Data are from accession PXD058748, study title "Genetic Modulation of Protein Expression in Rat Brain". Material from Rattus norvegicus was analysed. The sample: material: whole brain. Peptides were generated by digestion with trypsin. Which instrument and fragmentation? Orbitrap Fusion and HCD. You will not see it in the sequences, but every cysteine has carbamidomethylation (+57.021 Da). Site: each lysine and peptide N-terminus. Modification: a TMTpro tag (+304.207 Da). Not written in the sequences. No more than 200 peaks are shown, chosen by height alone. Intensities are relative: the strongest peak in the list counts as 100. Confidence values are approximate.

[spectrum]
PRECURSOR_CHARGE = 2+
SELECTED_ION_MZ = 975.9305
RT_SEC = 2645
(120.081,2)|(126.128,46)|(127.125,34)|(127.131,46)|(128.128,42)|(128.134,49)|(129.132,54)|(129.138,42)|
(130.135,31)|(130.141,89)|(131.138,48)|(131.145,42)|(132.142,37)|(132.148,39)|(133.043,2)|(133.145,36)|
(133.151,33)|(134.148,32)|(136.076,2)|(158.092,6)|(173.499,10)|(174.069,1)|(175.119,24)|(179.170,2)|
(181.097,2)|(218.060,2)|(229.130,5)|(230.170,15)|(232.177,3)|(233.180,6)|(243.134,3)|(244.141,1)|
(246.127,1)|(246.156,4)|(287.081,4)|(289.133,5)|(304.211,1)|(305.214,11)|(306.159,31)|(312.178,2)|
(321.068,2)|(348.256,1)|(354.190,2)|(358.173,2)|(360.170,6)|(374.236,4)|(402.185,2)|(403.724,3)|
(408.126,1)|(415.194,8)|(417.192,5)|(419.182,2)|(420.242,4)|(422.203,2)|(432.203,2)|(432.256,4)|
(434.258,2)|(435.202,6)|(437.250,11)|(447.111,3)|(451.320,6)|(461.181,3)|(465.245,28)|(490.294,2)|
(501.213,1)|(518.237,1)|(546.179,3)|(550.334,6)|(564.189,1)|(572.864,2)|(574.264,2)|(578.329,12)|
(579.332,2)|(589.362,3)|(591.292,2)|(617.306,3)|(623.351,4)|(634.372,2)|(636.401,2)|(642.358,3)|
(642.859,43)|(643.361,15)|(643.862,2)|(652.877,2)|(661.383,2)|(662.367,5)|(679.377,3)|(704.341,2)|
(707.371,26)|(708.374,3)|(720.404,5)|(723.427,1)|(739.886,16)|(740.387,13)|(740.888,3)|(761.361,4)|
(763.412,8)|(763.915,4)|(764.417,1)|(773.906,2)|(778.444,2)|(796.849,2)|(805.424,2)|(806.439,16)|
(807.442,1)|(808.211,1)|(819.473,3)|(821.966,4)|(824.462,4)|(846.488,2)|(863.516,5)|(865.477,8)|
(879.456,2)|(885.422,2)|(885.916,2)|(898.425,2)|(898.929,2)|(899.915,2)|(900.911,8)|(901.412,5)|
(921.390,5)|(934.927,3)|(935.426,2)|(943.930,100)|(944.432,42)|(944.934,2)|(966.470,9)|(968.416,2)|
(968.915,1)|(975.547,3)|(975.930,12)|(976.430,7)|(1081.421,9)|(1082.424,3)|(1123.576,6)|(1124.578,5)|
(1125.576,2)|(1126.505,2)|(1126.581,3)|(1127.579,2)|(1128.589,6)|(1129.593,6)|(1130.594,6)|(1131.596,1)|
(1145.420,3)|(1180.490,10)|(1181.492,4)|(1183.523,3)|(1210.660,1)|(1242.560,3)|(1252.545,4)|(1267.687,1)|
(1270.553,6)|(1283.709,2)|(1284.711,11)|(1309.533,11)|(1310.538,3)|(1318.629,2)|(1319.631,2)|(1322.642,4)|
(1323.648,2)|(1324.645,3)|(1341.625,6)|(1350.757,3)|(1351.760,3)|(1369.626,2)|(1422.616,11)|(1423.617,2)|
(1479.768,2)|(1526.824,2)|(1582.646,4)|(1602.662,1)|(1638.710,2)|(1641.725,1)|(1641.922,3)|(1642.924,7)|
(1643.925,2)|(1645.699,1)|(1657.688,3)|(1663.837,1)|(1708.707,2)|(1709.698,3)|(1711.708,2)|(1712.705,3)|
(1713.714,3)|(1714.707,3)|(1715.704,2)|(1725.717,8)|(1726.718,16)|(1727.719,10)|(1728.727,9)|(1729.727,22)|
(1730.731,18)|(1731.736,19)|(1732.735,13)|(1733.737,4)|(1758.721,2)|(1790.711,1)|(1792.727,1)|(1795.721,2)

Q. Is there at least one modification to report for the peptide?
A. Yes. On the peptide: oxidation on M10.

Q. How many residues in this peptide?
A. 13 amino acid residues.

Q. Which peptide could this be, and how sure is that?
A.
  CIEVCCGSVM[Oxidation]EMR (confidence 0.99)

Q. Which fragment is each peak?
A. 126.128 [tag reporter]; 127.125 [tag reporter]; 127.131 [tag reporter]; 128.128 [tag reporter]; 128.134 [tag reporter]; 129.132 [tag reporter]; 129.138 [tag reporter]; 130.135 [tag reporter]; 130.141 [tag reporter]; 131.138 [tag reporter]; 131.145 [tag reporter]; 132.142 [tag reporter]; 132.148 [tag reporter]; 133.043 [immonium C(cam)]; 133.145 [tag reporter]; 133.151 [tag reporter]; 134.148 [tag reporter]; 158.092 [y1-17]; 175.119 [y1]; 289.133 [y2-17]; 305.214 [tag ion]; 306.159 [y2]; 408.126 [internal-M[Oxidation]EM]; 417.192 [y3-18]; 435.202 [y3]; 437.250 [a1]; 465.245 [b1]; 518.237 [y4-64]; 550.334 [a2]; 578.329 [b2]; 579.332 [b2 M+1]; 617.306 [y5-64]; 679.377 [a3]; 704.341 [y6-64]; 707.371 [b3]; 708.374 [b3 M+1]; 761.361 [y7-64]; 778.444 [a4]; 806.439 [b4]; 807.442 [b4 M+1]; 921.390 [y8-64]; 943.930 [p-64^2]; 944.432 [p-64^2 M+1]; 944.934 [p-64^2 M+2]; 966.470 [b5]; 975.930 [p^2]; 976.430 [p^2 M+1]; 1081.421 [y9-64]; 1082.424 [y9-64 M+1]; 1126.505 [b6]; 1145.420 [y9]; 1180.490 [y10-64]; 1181.492 [y10-64 M+1]; 1183.523 [b7]; 1242.560 [a8]; 1252.545 [b8-18]; 1270.553 [b8]; 1309.533 [y11-64]; 1310.538 [y11-64 M+1]; 1341.625 [a9]; 1369.626 [b9]; 1422.616 [y12-64]; 1423.617 [y12-64 M+1]; 1645.699 [b11]; 1758.721 [b12-18]

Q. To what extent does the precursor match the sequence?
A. m/z calculated: 975.9304. Resulting error: +0.1 ppm.